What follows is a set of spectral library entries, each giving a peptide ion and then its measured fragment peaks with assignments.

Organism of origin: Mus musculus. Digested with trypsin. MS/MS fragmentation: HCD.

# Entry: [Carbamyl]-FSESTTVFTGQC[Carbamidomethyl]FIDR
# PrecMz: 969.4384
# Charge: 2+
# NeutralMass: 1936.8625
ProductMz Intensity Ion
120.081   10        immonium F
129.102   7
159.092   8
163.087   11        a(1)
175.119   25        y(1)
186.088   12        internal-GQ
191.082   13        b(1)
217.082   10        internal-SE
260.103   12        b(2)-H2O
271.177   6
278.114   8         b(2)
286.104   5         internal-SES-H2O
290.147   8         y(2)
299.171   8
300.156   6
304.114   8         internal-SES
357.250   6
389.146   22        b(3)-H2O
403.230   6         y(3)
407.156   18        b(3)
414.199   8
476.177   8         b(4)-H2O
494.189   18        b(4)
559.214   7
660.263   44
678.273   12        b(6)-H2O
710.331   9         y(5)
777.340   9         b(7)-H2O
895.410   32        y(7)
926.519   5
996.459   30        y(8)
1076.574  6
1143.527  100       y(9)
1191.596  8
1242.597  24        y(10)
1338.665  10
1343.643  16        y(11)
1444.687  7         y(12)
1531.719  6         y(13)
1639.773  5
Certainty: probable, 85%

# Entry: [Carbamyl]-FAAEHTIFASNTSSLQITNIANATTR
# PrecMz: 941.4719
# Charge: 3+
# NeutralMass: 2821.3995
ProductMz Intensity Ion
100.463   5
113.411   6
163.087   6         a(1)
171.150   9
175.119   6         y(1)
178.750   5
191.082   6         b(1)
216.098   6         internal-NT
242.150   18        internal-LQ
276.167   8         y(2)
305.686   6
329.182   7         internal-SLQ
341.243   6
377.215   7         y(3)
448.251   6         y(4)
559.771   5         b(10) 2+
562.296   25        y(5)
582.309   8
598.281   8
633.333   58        y(6)
667.314   20        b(12) 2+
700.305   21        b(6)
746.417   19        y(7)
795.378   18        b(7)-H2O
813.389   20        b(7)
860.461   32        y(8)
960.459   30        b(8)
961.512   100       y(9)
1031.495  39        b(9)
1057.565  6         y(10)-NH3
1074.592  54        y(10)
1118.537  6         b(10)
1185.631  7         y(11)-NH3
1202.648  41        y(11)
1232.565  9         b(11)
Certainty: probable, 90%